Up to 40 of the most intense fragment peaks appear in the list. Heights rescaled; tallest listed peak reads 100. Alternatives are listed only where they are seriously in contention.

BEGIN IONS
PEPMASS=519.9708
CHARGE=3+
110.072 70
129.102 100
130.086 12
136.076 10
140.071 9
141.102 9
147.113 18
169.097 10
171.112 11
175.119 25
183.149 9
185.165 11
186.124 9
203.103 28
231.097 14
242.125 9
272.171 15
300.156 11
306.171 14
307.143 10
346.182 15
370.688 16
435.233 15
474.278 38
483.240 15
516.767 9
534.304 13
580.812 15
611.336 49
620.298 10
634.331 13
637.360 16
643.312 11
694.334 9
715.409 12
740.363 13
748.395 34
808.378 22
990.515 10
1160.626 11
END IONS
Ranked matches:
1. KGVIGLEIHHGNRK, probability 99%
Chemical formula: C68H116N24O18
Bond coverage: 9 of 13
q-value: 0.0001
Protein: 60S ribosomal protein L9 (NCU02744, Q7SGA6)
Protein positions: 50-63
Protein's organism: Neurospora crassa
Stretches of unproven order: G5-L6, E7-I8, G11-R13
Assignments: y1-H2O at 129.102; immonium H at 110.072; y5 at 611.336; y4 at 474.278; y6 at 748.395; y1 at 147.113; y11 2+ at 637.360; y10 2+ at 580.812; y5 2+ at 306.171; b10-NH3 2+ at 534.304; y1-NH3 at 130.086; y13 2+ at 715.409; y10 at 1160.626; internal IG at 171.112; internal GLE at 300.156; y8 at 990.515; b2-NH3 at 169.097; b2 at 186.124

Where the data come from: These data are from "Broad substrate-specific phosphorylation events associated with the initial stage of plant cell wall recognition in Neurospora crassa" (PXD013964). The specimen is from Neurospora crassa. The sample: strain: FGSC 2489; genotype: wild type; medium: Vogel's salts, pre-grown on 2% sucrose; treatment: glucomannodextrins; dose: 2 mM; time: 2 minute. The digestion used trypsin. Note that the instrument was Q Exactive.